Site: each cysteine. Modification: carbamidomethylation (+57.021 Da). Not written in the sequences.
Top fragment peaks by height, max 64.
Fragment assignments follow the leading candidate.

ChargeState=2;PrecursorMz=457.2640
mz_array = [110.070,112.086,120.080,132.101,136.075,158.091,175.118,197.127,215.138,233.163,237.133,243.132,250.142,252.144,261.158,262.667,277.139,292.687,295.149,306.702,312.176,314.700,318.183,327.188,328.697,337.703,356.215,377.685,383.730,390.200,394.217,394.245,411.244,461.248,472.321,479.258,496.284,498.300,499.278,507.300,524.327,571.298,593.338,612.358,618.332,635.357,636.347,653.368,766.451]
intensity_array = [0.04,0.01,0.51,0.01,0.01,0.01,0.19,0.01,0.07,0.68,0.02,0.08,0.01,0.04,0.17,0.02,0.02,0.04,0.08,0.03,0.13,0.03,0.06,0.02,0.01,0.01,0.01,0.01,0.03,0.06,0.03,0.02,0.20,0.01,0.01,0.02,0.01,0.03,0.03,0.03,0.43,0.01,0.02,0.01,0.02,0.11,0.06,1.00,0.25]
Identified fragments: y(1)+ = 175.118, y(2)+ = 312.176, y(3)+ = 411.244, y(4)+ = 524.327, y(4)++ = 262.667, y(5)+ = 653.368, y(5)++ = 327.188, y(6)+ = 766.451, y(6)++ = 383.730, b(2)+ = 261.158, b(3)+ = 390.200, y(1)-NH3+ = 158.091, y(2)-NH3+ = 295.149, y(3)-NH3+ = 394.217, y(4)-NH3+ = 507.300, y(5)-H2O+ = 635.357, y(5)-NH3+ = 636.347, y(5)-H2O++ = 318.183, a(2)+ = 233.163, internal-LE-CO = 215.138, internal-VH = 237.133, internal-LE = 243.132, internal-LEL = 356.215, internal-ELVH = 479.258, imm. H = 110.070, imm. R-NH3 = 112.086, imm. F = 120.080
Assignment: FLELVHR
Conf.: very high
Molecular formula: C43H68N12O10
Calculated monoisotopic mass: 912.5181 Da
Precursor error: -5.1 ppm
Cleavages seen: 6 of 6
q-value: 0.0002
Observed mass: 912.513 Da
Order taken from the database: none

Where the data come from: Protease used: trypsin. The spectra come from Orbitrap Fusion Lumos, and fragmentation was by HCD.